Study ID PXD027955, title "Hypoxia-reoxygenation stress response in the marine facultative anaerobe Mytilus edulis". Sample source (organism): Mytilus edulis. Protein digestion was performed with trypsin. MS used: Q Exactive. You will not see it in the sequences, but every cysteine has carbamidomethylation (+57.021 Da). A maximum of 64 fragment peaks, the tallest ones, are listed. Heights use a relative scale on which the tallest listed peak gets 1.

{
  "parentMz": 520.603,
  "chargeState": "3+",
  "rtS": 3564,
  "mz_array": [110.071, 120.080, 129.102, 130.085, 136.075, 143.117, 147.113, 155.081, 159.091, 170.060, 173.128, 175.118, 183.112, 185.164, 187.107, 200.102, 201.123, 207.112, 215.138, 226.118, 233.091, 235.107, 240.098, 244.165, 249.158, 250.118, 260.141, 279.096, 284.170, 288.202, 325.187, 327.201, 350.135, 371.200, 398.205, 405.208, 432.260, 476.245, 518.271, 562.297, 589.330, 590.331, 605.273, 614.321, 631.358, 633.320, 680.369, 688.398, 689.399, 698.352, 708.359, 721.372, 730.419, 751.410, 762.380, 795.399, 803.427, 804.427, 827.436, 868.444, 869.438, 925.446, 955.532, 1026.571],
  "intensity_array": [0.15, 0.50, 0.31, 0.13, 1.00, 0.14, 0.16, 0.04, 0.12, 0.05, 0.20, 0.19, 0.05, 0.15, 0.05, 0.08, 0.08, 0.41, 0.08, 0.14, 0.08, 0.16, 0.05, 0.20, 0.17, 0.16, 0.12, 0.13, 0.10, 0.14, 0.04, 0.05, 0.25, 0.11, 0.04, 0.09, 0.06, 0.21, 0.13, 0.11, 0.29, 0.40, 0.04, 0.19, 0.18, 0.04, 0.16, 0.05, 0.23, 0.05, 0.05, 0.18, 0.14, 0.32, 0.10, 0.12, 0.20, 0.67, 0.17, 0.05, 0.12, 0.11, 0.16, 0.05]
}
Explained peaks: 110.071: imm(H) | 120.080: imm(F) | 129.102: y_1-H2O | 130.085: y_1-NH3 | 136.075: imm(Y) | 147.113: y_1 | 250.118: a_2 | 284.170: y_2 | 325.187: PQV internal | 371.200: y_3 | 518.271: y_4 | 605.273: b_5 | 614.321: y_5-NH3 | 631.358: y_5 | 698.352: b_12-H2O++ | 730.419: y_6 | 955.532: y_8 | 1026.571: y_9
Likeliest peptide: NYQQAPQVLFSHK (0.99)
Modified residues: none | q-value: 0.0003 | Source protein: Arp2/3 complex 34 kDa subunit (MEDL_25408, A0A8S3RYD9) | Organism: Mytilus edulis | Neutral mass: 1558.787 Da | Order taken from the database: N1-Q4, P6-Q7